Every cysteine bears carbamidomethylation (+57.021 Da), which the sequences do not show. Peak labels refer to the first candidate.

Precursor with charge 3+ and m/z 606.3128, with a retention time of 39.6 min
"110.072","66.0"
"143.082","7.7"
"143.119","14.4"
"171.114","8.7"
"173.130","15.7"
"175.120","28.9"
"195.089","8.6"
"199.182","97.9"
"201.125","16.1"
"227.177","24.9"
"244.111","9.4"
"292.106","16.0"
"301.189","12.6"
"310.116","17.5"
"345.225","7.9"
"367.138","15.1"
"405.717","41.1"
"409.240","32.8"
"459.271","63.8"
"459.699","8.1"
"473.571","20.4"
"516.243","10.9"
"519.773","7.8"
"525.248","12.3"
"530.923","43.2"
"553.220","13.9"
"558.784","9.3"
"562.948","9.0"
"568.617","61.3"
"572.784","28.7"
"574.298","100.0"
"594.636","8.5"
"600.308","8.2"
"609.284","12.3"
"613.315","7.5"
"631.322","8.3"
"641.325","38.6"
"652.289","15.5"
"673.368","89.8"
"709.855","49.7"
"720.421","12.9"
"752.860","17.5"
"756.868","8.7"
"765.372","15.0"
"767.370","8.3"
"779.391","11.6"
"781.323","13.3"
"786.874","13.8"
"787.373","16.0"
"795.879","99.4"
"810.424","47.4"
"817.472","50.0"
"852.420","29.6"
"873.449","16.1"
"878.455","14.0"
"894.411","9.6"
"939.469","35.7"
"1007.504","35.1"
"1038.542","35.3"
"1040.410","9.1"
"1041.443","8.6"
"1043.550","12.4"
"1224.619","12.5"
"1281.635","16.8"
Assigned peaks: 175.120 y1 | 345.225 y3 | 459.271 y4 | 574.298 y5 | 673.368 y6 | 810.424 y7 | 405.717 y7++ | 939.469 y8 | 1038.542 y9 | 519.773 y9++ | 1224.619 y10 | 1281.635 y11 | 641.325 y11++ | 709.855 y12++ | 767.370 y13++ | 795.879 y14++ | 530.923 y14+++ | 852.420 y15++ | 568.617 y15+++ | 227.177 b2 | 779.391 b7 | 878.455 b8 | 1007.504 b9 | 572.784 b10++ | 765.372 b14++ | 786.874 y14-H2O++ | 787.373 y14-NH3++ | 613.315 b11-H2O++ | 199.182 a2 | 600.308 parent-H2O+++ | 143.119 internal LG-CO | 171.114 internal LG | 195.089 internal HG | 244.111 internal GW | 310.116 internal GDH | 367.138 internal GDHG | 110.072 Imm-H
Likeliest peptide: LLGDHGWVEHVDNGIR
Probability: 0.99
Modified residues: none
Error: +8.2 ppm
Explained intensity: 76%
Bond coverage: 15 of 15
Source protein: tRNA wybutosine-synthesizing protein 2 homolog (TRMT12, Q53H54)

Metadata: Sample origin: Homo sapiens. Fragment ions were generated by HCD.